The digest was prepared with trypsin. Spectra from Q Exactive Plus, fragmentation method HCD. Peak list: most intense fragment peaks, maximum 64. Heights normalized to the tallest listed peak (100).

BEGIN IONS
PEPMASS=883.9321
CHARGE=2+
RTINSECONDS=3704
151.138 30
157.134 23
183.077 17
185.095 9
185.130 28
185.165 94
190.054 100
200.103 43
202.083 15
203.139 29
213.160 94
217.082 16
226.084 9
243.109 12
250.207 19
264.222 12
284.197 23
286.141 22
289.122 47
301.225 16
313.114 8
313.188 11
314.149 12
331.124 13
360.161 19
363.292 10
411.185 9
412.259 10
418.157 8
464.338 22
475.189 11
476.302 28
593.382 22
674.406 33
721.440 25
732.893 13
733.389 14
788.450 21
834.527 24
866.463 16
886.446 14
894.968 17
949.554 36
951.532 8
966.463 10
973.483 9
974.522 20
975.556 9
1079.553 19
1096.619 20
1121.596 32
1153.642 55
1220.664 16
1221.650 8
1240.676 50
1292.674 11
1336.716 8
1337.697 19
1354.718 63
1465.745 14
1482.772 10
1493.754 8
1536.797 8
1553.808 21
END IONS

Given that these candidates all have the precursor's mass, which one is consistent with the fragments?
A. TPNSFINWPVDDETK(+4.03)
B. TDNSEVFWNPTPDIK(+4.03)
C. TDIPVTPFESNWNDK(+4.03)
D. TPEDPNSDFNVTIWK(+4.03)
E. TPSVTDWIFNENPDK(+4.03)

TDNSEVFWNPTPDIK(+4.03), candidate B. b and y ion matches: 1 for A, 11 for B, 2 for C, 1 for D and 2 for E.

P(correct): 99%
Annotation:
- 674.406: y6
- 1121.596: y9
- 151.138: y1
- 476.302: y4
- 788.450: y7
- 974.522: y8
- 1220.664: y10
- 217.082: b2
- 331.124: b3
- 264.222: y2
- 313.114: b3-H2O
- 418.157: b4